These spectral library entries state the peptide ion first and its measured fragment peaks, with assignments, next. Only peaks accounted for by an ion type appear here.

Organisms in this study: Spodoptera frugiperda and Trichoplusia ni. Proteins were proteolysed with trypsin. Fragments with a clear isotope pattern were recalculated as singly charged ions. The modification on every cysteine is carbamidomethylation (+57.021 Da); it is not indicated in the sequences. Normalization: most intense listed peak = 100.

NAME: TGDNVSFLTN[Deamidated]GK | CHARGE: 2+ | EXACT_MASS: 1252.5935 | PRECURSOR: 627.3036
mz,norm. int.,ion
120.0807,6,immonium F
129.1022,17,y1-H2O
131.0810,6,a2
147.1127,7,y1
159.0768,6,b2
204.1343,18,y2
230.0771,29,internal DN
274.1027,17,b3
287.1010,6,internal GDN
319.1615,27,y3
371.1192,8,b4-NH3
388.1467,15,b4
402.2002,6,y4-H2O
420.2089,30,y4
470.1893,5,b5-NH3
487.2164,9,b5
533.2928,13,y5
680.3609,14,y6
749.3794,7,y7-H2O
767.3920,100,y7
866.4620,7,y8
980.5073,14,y9
Confidence in the match: 99%

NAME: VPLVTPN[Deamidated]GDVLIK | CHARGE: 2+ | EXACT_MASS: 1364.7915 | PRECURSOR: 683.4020
mz,norm. int.,ion
129.1025,4,y1-H2O
147.1127,12,y1
169.1342,20,a2
183.1494,28,internal PL-CO
197.1286,39,b2
211.1441,40,internal PL
213.1600,5,internal LV
260.1978,5,y2
310.2130,71,b3
373.2812,6,y3
381.2871,4,a4
385.1373,5,internal PN[Deamidated]GD
409.2824,16,b4
411.2600,14,internal PLVT
472.3490,11,y4
597.2909,17,internal PN[Deamidated]GDVL
644.3990,12,y6
856.4778,100,y8
894.4536,6,b9
957.5256,95,y9
1056.5959,67,y10
1169.6713,45,y11
1266.7340,33,y12
Confidence in the match: 98%